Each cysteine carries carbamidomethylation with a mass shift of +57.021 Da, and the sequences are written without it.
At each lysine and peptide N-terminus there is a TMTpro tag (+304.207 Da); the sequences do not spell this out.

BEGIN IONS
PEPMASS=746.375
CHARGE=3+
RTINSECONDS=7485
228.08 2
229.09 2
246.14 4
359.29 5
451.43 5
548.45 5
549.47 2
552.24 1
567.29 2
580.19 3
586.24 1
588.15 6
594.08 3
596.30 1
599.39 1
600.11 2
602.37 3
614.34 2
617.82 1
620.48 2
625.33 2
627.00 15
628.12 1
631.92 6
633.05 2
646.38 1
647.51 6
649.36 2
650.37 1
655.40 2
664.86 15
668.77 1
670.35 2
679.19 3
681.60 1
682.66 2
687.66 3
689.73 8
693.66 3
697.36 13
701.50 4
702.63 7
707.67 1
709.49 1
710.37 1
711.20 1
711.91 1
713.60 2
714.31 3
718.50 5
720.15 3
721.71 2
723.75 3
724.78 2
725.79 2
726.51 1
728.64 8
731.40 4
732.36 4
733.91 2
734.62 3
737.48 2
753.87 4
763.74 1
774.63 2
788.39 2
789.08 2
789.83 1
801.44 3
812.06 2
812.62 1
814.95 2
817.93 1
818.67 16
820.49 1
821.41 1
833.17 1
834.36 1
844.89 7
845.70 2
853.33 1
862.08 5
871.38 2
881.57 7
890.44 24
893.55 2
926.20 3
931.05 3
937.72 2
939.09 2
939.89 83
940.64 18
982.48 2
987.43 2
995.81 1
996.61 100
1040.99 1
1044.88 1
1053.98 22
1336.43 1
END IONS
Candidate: EGNDLYHEMIESGVINL (confidence 99%)
Chemical formula: C91[13C]7H154N22[15N]2O33S; Calculated mass: 2236.1006 Da; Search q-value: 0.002; Protein: ATP synthase F(1) complex catalytic subunit beta, mitochondrial (Atp5f1b, P56480); Taxon: Mus musculus; Precursor neutral mass: 2236.103 Da; Order not fixed by the main ion series: E1-E8
Ion assignments: y2 at 246.14, y3 at 359.29, y6 at 602.37, y7 at 731.40, b8++ at 631.92, b9++ at 697.36, b10++ at 753.87, b11++ at 818.67, b12++ at 862.08, b13++ at 890.44, b14++ at 939.89, b16++ at 1053.98, b14-H2O++ at 931.05, b6 or b15++ at 996.61

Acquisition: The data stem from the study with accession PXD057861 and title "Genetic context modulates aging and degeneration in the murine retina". Sample from Mus musculus. Conditions of this sample: material: retina; mixed conditions: nine mouse strains at 4, 12 and 18 months, both sexes, plus pooled carrier channel. Proteins were cut into peptides with trypsin. Recorded with CID fragmentation (instrument: Orbitrap Eclipse). MS2 resolution: low (0.5 m/z tolerance).